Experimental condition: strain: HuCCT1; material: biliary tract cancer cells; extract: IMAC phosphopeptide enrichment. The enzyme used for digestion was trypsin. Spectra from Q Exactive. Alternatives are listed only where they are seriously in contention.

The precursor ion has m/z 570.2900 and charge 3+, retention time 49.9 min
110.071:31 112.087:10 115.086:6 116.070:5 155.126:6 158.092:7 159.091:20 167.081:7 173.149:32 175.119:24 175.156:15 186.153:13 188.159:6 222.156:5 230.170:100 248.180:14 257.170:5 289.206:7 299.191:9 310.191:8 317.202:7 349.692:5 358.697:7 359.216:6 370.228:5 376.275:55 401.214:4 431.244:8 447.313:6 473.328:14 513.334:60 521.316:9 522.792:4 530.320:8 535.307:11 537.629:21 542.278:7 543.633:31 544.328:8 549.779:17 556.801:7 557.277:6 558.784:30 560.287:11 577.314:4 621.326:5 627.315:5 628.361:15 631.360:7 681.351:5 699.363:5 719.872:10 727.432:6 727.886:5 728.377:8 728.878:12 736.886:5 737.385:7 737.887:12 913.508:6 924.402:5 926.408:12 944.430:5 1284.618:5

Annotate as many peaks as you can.
whole tag (230.170); y2+ (513.334); y1+ (376.275); immonium H (110.071); p-H3PO4+++ (537.629); immonium W (159.091); b8-H3PO4++ (549.779); y3+ (628.361); y6++ (535.307); immonium R-NH3 (112.087); b4-H3PO4+ (542.278); y4+ (727.432); y5+ (913.508); b5-H3PO4++ (349.692); b2-H3PO4+ (370.228); y2++ (257.170); y8++ (621.326)

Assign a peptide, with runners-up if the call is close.
[TMT6plex]-S[Phospho]AGDRWVDHK[TMT6plex] (very strong, 99%)

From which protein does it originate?
Kinesin-like protein KIF23 (KIF23, Q02241), residues 814 to 823.